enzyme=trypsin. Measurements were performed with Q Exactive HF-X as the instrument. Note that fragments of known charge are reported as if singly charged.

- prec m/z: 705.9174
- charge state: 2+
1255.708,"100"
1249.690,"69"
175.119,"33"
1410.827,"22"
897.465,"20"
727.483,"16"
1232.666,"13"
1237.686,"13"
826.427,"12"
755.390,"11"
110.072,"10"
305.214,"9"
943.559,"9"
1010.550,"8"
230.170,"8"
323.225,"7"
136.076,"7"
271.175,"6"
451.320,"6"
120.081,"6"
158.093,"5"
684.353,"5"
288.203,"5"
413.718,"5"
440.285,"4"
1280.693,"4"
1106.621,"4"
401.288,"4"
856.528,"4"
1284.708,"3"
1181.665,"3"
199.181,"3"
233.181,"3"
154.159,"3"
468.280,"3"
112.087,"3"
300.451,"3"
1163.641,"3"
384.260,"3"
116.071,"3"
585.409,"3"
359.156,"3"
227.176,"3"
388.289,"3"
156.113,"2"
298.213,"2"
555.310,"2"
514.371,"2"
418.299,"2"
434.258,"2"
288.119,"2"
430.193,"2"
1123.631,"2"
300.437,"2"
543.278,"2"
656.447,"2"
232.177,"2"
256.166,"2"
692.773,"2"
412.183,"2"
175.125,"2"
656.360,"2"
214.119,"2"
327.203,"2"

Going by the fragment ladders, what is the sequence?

The neutral mass calculated from the precursor m/z 705.9174 and charge 2+ is 1409.820 Da.

y ions in order from the C-terminus, measured from water plus a proton (19.018):
y1 175.119: +156.101 = R
y2 288.203: +113.084 = L/I
y3 401.288: +113.085 = L/I
y4 514.371: +113.083 = L/I
y5 585.409: +71.038 = A
y6 656.447: +71.038 = A
y7 727.483: +71.036 = A
y8 856.528: +129.045 = E
y9 943.559: +87.031 = S
What remains between the final y ion and the whole peptide (MH+)? 467.27 = Y with the terminal +304.21

Series: b; read from: N-terminus; start: a proton (1.007):
b1 468.280: +467.273 = Y with the terminal +304.21
b2 555.310: +87.030 = S
b3 684.353: +129.043 = E
b4 755.390: +71.037 = A
b5 826.427: +71.037 = A
b6 897.465: +71.038 = A
b7 1010.550: +113.085 = L/I
b8 1123.631: +113.081 = L/I
Taking water and the last b ion from MH+ leaves 269.19 = a gap that fits L/I + R (order open)

matched_peptide = [TMTpro]-YSEAAALLIR; calculated_mass = 1409.820 Da. These steps cannot tell L from I.

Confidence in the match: near certain
Ion assignments: {"175.119": "y1", "288.203": "y2", "401.288": "y3", "514.371": "y4", "585.409": "y5", "656.447": "y6", "727.483": "y7", "856.528": "y8", "943.559": "y9", "468.280": "b1", "555.310": "b2", "684.353": "b3", "755.390": "b4", "826.427": "b5", "897.465": "b6", "1010.550": "b7", "1123.631": "b8", "158.093": "y1-NH3", "271.175": "y2-NH3", "384.260": "y3-NH3", "440.285": "a1", "656.360": "a3", "1410.827": "p", "214.119": "int. AAA", "256.166": "int. AAL", "288.119": "int. SEA", "298.213": "int. ALL", "327.203": "int. AAAL", "359.156": "int. SEAA", "112.087": "imm. R-NH3", "136.076": "imm. Y", "305.214": "cleaved tag"}